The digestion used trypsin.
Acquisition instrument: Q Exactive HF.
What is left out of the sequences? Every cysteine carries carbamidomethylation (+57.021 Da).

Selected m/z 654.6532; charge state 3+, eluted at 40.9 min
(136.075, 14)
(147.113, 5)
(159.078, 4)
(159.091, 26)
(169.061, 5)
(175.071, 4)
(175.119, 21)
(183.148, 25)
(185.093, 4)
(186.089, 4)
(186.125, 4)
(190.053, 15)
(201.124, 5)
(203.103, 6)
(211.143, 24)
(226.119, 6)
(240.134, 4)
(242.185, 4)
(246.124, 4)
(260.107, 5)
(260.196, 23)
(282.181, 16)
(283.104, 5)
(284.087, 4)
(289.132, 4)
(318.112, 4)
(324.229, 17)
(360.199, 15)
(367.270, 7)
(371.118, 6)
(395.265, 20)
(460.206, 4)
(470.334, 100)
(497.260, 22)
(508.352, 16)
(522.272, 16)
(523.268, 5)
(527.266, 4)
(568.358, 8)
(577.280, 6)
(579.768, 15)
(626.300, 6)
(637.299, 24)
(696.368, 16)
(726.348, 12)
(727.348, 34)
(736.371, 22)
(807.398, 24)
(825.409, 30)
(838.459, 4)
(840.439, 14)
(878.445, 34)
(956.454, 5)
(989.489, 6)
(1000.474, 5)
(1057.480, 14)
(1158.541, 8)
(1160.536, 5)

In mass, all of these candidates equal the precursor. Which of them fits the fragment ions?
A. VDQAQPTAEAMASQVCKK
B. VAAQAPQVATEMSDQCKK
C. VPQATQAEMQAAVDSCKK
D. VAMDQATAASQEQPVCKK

C
Matched b and y ions: 1 for A, 1 for B, 9 for C and 1 for D.

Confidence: 99%
Peaks accounted for:
y1: 147.113
y4: 522.272
y5: 637.299
b7: 696.368
y6: 736.371
y7: 807.398
b8: 825.409
y8: 878.445
b9: 956.454
y9-NH3: 989.489
Likely co-fragmented peptide: QGDSWTETGCLTEHGQR, 3+, precursor 654.62. Ions: y1 175.119, b2 186.089, y3 360.199, y4 497.260, y5 626.300, y6 727.348, y7 840.439, y10 1158.541